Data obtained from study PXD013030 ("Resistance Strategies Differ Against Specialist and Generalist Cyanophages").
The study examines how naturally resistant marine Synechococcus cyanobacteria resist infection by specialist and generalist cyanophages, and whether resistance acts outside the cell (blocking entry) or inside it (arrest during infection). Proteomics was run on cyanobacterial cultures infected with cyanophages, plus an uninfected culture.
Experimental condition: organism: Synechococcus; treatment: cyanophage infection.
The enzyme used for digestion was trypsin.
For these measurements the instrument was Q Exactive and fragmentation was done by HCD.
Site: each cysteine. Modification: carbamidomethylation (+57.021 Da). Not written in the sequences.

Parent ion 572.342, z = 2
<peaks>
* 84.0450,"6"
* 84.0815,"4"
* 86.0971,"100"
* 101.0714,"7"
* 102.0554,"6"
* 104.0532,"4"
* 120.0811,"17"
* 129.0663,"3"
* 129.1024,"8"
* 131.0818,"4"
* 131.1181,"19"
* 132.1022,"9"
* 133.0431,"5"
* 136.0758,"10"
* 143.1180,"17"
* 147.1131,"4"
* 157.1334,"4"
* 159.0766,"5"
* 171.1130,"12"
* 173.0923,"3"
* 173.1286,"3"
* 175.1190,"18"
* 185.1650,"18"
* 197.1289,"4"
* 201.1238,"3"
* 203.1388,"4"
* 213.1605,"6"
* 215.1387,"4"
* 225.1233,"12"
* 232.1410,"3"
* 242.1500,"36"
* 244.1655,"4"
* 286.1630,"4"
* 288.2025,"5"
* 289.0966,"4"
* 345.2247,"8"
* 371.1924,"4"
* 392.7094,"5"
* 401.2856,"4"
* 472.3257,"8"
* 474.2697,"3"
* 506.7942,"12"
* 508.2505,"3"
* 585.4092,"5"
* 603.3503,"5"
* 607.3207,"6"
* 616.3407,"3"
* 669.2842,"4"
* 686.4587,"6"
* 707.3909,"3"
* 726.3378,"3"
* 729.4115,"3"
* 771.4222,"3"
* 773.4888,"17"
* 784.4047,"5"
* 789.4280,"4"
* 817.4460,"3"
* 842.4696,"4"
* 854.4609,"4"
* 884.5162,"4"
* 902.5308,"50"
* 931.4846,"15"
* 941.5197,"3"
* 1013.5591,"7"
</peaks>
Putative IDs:
1. LQESTLALLR | very strong
Monoisotopic mass: 1142.6659 Da
Cleavages seen: 8 of 9
Peptide ends: one end was not made by the enzyme
What each peak is:
<peaks>
* 84.0450,"6" (imm. E-H2O)
* 84.0815,"4" (unknown)
* 86.0971,"100" (imm. L/I)
* 101.0714,"7" (imm. Q)
* 102.0554,"6" (imm. E)
* 104.0532,"4" (unknown)
* 120.0811,"17" (unknown)
* 129.0663,"3" (unknown)
* 129.1024,"8" (unknown)
* 131.0818,"4" (unknown)
* 131.1181,"19" (unknown)
* 132.1022,"9" (unknown)
* 133.0431,"5" (unknown)
* 136.0758,"10" (unknown)
* 143.1180,"17" (unknown)
* 147.1131,"4" (unknown)
* 157.1334,"4" (unknown)
* 159.0766,"5" (unknown)
* 171.1130,"12" (unknown)
* 173.0923,"3" (unknown)
* 173.1286,"3" (unknown)
* 175.1190,"18" (y_1)
* 185.1650,"18" (unknown)
* 197.1289,"4" (internal-TL-H2O)
* 201.1238,"3" (unknown)
* 203.1388,"4" (unknown)
* 213.1605,"6" (unknown)
* 215.1387,"4" (internal-TL)
* 225.1233,"12" (b_2-NH3)
* 232.1410,"3" (unknown)
* 242.1500,"36" (b_2)
* 244.1655,"4" (unknown)
* 286.1630,"4" (unknown)
* 288.2025,"5" (y_2)
* 289.0966,"4" (unknown)
* 345.2247,"8" (unknown)
* 371.1924,"4" (b_3)
* 392.7094,"5" (unknown)
* 401.2856,"4" (y_3)
* 472.3257,"8" (y_4)
* 474.2697,"3" (unknown)
* 506.7942,"12" (y_9-H2O++)
* 508.2505,"3" (unknown)
* 585.4092,"5" (y_5)
* 603.3503,"5" (unknown)
* 607.3207,"6" (unknown)
* 616.3407,"3" (unknown)
* 669.2842,"4" (unknown)
* 686.4587,"6" (y_6)
* 707.3909,"3" (unknown)
* 726.3378,"3" (unknown)
* 729.4115,"3" (unknown)
* 771.4222,"3" (unknown)
* 773.4888,"17" (y_7)
* 784.4047,"5" (unknown)
* 789.4280,"4" (unknown)
* 817.4460,"3" (unknown)
* 842.4696,"4" (unknown)
* 854.4609,"4" (unknown)
* 884.5162,"4" (y_8-H2O)
* 902.5308,"50" (y_8)
* 931.4846,"15" (unknown)
* 941.5197,"3" (unknown)
* 1013.5591,"7" (y_9-NH3)
</peaks>